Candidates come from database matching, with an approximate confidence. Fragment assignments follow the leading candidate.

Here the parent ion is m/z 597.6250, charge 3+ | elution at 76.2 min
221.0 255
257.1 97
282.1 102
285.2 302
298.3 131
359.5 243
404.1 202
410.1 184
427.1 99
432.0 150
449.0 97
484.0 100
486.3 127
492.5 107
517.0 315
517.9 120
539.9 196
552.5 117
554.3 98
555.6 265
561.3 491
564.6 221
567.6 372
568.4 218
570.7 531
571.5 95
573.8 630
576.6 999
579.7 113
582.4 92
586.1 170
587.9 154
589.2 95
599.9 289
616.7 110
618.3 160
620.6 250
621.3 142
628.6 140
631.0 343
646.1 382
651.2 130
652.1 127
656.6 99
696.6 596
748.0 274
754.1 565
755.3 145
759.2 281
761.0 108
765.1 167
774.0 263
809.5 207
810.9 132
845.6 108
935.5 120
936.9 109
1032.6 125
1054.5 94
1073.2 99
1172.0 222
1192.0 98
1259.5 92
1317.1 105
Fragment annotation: {"492.5": "y(4)", "620.6": "y(5) +K", "404.1": "y(7)^2+ +SV", "935.5": "y(8) +E", "1032.6": "y(9) +P", "517.0": "y(9)^2+", "573.8": "y(10)^2+ +I", "631.0": "y(11)^2+ +D", "696.6": "y(12)^2+ +M", "754.1": "y(13)^2+ +D", "285.2": "b(2) +M(+15.99)H", "646.1": "b(5) +DMD", "759.2": "b(6) +I", "539.9": "b(14)^3+", "1054.5": "b(9)-H2O", "618.3": "a(5)"}
Top candidate: M(+15.99)HDMDIPESVKFIGR 98%
Molecular formula: C77H123N21O24S2
Precursor error: +2.3 ppm
Matched intensity: 34%
Cleavages seen: 10 of 14
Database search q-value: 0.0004
Neutral mass: 1789.853 Da

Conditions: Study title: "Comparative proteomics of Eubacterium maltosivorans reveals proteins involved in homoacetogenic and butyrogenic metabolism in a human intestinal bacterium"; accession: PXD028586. Source species: Eubacterium maltosivorans. Sample conditions: material: cells; time: late exponential phase. Proteolysis: trypsin. MS2 spectra: CID, acquired on LTQ Orbitrap. Fragment tolerance: 0.5 m/z.